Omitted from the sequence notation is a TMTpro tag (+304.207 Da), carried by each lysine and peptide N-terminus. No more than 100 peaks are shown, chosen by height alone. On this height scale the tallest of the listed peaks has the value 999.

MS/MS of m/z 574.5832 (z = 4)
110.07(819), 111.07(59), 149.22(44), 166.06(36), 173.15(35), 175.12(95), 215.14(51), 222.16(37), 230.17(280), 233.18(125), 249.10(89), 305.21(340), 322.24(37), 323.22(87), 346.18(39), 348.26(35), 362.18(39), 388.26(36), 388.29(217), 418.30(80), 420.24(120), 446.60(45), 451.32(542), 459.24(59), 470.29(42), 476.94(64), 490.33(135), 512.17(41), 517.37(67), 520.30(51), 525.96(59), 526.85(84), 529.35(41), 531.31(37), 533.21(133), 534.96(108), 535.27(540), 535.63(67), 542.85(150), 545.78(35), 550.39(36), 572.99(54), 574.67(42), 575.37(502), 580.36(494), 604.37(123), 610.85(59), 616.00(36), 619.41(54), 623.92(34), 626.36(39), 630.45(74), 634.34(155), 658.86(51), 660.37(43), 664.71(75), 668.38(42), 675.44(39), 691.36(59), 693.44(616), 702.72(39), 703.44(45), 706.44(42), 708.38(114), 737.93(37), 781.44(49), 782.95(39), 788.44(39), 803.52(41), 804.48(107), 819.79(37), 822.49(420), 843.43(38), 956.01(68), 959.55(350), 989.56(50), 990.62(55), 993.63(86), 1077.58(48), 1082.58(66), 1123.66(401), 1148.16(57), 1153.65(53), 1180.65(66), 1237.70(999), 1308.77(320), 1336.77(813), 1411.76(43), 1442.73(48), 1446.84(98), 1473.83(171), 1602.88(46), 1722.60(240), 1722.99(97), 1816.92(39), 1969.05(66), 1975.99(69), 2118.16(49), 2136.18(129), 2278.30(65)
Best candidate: DDVGKNVHELEK (0.99)
Mods: only the fixed ones | Calculated mass: 2294.3052 Da | Mass error: -0.7 ppm | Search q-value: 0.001
Marked peaks:
- y1 +K, 451.32
- y2 +E, 580.36
- y3 +L, 693.44
- y4 +E, 822.49
- y5 +H, 959.55
- b1 +D, 420.24
- b2 +D, 535.27
- b3 +V, 634.34
- b4 +G, 691.36
- b5 +K, 1123.66
- b6 +N, 1237.70
- b7 +V, 1336.77
- b8 +H, 1473.83
- b9 +E, 1602.88
- b9³⁺, 534.96
- y3-H2O, 675.44
- y4-H2O, 804.48
- b7-NH3²⁺, 660.37
- a7, 1308.77
- precursor²⁺, 1148.16
- int(GK), 490.33
- int(GKN), 604.37
- int(VGKN), 703.44
- immonium H, 110.07
- cleaved tag, 305.21
- immonium H+i, 111.07

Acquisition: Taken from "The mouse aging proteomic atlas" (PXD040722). Origin (species): Mus musculus. Sample conditions: strain: C57BL/6J; genotype: wild type; mixed in run: ages 6, 15, 24 and 30 months. The digestion used trypsin. The instrument in this experiment was Orbitrap Fusion Lumos.